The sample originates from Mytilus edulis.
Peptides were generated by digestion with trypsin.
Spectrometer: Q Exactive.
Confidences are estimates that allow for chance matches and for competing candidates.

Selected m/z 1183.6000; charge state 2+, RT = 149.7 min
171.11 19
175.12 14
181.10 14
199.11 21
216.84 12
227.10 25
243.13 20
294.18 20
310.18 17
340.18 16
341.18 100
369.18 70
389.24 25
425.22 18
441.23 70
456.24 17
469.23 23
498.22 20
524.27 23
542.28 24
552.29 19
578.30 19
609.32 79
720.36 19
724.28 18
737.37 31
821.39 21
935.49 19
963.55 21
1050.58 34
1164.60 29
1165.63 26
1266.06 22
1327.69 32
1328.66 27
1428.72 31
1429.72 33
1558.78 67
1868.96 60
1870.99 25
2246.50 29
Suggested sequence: [-17.0265]-QSGLEPTLETYNSLLQGYIEK, probability 0.90
Modifications: cyclisation to pyroglutamate on the N-terminus; Elemental formula: C106H164N24O37; Calculated monoisotopic mass: 2365.1689 Da; Precursor error: +7.0 ppm; Bond coverage: 11 of 20; Residues the ladder does not order: Q1-L4, P6-E9, I19-K21
Peak assignments: 389.24 (y3+) | 552.29 (y4+) | 609.32 (y5+) | 737.37 (y6+) | 963.55 (y8+) | 1050.58 (y9+) | 1164.60 (y10+) | 1327.69 (y11+) | 1428.72 (y12+) | 1868.96 (y16+) | 369.18 (b4+) | 498.22 (b5+) | 720.36 (y6-NH3+) | 341.18 (a4+) | 340.18 (internal LEP) | 441.23 (internal LEPT) | 542.28 (internal PTLET) | 1429.72 (y12+ 13C)